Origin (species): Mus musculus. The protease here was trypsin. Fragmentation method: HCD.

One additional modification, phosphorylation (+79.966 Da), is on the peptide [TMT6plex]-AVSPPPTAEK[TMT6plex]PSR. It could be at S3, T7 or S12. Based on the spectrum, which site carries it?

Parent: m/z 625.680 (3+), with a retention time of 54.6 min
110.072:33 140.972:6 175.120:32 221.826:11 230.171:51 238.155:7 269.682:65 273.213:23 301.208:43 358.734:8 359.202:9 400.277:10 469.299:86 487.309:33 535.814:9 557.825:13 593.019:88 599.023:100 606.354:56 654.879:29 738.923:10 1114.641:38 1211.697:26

Modification at S3 explains y9++ at 606.354, y10++ at 654.879 and y8 at 1114.641; modification at T7 does not. Take y9++ at 606.354, y10++ at 654.879 and y8 at 1114.641: this evidence fits S3 and not S12. Assigned site S3: [TMT6plex]-AVS[Phospho]PPPTAEK[TMT6plex]PSR.

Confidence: 99%
Fragment annotation:
593.019 → precursor-H3PO4+++
469.299 → b3-H3PO4
606.354 → y9++
230.171 → tag ion
301.208 → b1
1114.641 → y8
487.309 → internal EK[TMT6plex]
175.120 → y1
654.879 → y10++
1211.697 → y9
273.213 → a1
557.825 → y8++
738.923 → y12-H3PO4++
400.277 → b2
359.202 → y3
358.734 → y4++